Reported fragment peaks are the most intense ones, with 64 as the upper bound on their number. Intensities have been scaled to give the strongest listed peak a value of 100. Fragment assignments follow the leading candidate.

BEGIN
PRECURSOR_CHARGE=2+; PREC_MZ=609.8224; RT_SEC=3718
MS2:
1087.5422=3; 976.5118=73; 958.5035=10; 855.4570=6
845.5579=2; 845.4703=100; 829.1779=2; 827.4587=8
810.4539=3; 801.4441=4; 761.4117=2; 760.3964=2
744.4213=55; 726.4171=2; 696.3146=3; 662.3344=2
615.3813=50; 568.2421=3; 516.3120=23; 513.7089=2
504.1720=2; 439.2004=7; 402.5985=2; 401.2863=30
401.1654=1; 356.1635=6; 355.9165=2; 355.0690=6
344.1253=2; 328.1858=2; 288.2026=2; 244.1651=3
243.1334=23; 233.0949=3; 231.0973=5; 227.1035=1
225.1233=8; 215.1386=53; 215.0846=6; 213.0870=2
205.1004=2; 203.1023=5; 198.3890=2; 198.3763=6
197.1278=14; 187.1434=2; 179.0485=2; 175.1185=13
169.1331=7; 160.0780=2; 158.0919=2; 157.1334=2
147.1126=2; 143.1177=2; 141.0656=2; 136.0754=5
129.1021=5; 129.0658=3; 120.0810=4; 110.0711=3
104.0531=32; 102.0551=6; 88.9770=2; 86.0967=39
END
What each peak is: L/I immonium = 86.0967, a1 = 102.0551, M immonium = 104.0531, y1-NH3 = 158.0919, y1 = 175.1185, int. TE-CO = 203.1023, int. MT-CO = 205.1004, int. TE-H2O = 213.0870, int. MT-H2O = 215.0846, a2 = 215.1386, b2-H2O = 225.1233, int. TE = 231.0973, int. MT = 233.0949, b2 = 243.1334, y2 = 288.2026, int. VDL = 328.1858, b3-H2O = 356.1635, y3 = 401.2863, y4 = 516.3120, y5 = 615.3813, y6-H2O = 726.4171, y6 = 744.4213, y7-H2O = 827.4587, y7 = 845.4703, y8-H2O = 958.5035, y8 = 976.5118
Proposed peptide: ELMTEVDLLR - almost certain, 99%
PTMs: none
Elemental formula: C52H91N13O18S
Calculated monoisotopic mass: 1217.6326 Da
Matched intensity: 82%
Neutral mass: 1217.630 Da
Order taken from the database: E1-L2

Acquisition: The sample originates from Schistosoma mansoni. Dissected worm fragments were sonicated, denatured with RapiGest, reduced, alkylated and trypsin-digested; 700 ng of peptides per run were separated over a 90 min gradient on a Q Exactive HF in positive mode with Top16 DDA. Sample details: material: esophageal fragment of adult worm; time: adult, 45 days after mouse infection. The peptides come from proteins digested with trypsin. Spectrometer: Q Exactive HF.